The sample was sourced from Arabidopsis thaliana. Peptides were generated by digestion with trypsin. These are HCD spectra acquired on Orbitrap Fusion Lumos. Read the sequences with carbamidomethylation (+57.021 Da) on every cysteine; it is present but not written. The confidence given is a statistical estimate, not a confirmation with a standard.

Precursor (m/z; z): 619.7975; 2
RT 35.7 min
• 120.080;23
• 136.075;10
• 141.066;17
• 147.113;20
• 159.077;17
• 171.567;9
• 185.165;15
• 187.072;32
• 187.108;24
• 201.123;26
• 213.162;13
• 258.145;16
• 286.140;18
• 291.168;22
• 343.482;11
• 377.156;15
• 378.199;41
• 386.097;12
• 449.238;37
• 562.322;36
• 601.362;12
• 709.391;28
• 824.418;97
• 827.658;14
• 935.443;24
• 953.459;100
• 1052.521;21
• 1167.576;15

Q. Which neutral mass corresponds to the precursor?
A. 1237.580 Da; that is (m/z − 1.00728) times 2.

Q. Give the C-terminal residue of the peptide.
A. Lysine [K].

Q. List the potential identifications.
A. ADVEDFLASGSK
Match confidence: 0.99

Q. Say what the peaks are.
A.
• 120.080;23 [imm. F]
• 136.075;10 [?]
• 141.066;17 [?]
• 147.113;20 [y1]
• 159.077;17 [a2]
• 171.567;9 [?]
• 185.165;15 [?]
• 187.072;32 [b2]
• 187.108;24 [?]
• 201.123;26 [?]
• 213.162;13 [?]
• 258.145;16 [a3]
• 286.140;18 [b3]
• 291.168;22 [y3]
• 343.482;11 [?]
• 377.156;15 [?]
• 378.199;41 [y4]
• 386.097;12 [?]
• 449.238;37 [y5]
• 562.322;36 [y6]
• 601.362;12 [?]
• 709.391;28 [y7]
• 824.418;97 [y8]
• 827.658;14 [?]
• 935.443;24 [y9-H2O]
• 953.459;100 [y9]
• 1052.521;21 [y10]
• 1167.576;15 [?]

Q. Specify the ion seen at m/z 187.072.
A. That's b2 at m/z 187.072, in other words the first 2 residues (AD), charge 1+.

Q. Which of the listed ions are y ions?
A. y1, y3, y4, y5, y6, y7, y8, y9 and y10.

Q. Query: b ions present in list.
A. b2 and b3.

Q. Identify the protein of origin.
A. Dihydrolipoyllysine-residue acetyltransferase component 2 of pyruvate dehydrogenase complex, mitochondrial (At3g13930, Q8RWN9), residues 279 to 290; the same sequence is also encoded elsewhere (other genes: 4).